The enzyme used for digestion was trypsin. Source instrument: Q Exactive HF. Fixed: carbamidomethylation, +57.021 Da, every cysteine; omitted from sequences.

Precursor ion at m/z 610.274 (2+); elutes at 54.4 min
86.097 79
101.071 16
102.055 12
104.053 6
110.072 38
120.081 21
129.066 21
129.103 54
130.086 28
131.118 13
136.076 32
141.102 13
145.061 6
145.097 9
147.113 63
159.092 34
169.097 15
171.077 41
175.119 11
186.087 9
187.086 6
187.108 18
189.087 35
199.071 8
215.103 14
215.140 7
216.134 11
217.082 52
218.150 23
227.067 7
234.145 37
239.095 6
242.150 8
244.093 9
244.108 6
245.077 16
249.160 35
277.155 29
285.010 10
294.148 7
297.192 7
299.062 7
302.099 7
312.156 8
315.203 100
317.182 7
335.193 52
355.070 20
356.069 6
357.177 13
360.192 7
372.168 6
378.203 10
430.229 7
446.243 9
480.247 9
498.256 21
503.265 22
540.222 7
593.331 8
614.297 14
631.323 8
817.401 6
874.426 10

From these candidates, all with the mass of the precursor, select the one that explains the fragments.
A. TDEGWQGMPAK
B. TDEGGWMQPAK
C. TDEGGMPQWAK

TDEGWQGMPAK, option A. Matched b and y ions by option: 9 for A, 6 for B and 5 for C.

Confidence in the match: 99%
Fragment matches: 101.071 = imm Q | 102.055 = imm E | 104.053 = imm M | 129.103 = y_1-H2O | 130.086 = y_1-NH3 | 147.113 = y_1 | 159.092 = imm W | 189.087 = a_2 | 199.071 = b_2-H2O | 217.082 = b_2 | 218.150 = y_2 | 297.192 = y_3-H2O | 302.099 = internal-DEG | 315.203 = y_3 | 372.168 = internal-GWQ | 446.243 = y_4 | 503.265 = y_5 | 614.297 = y_6-NH3 | 631.323 = y_6 | 817.401 = y_7 | 874.426 = y_8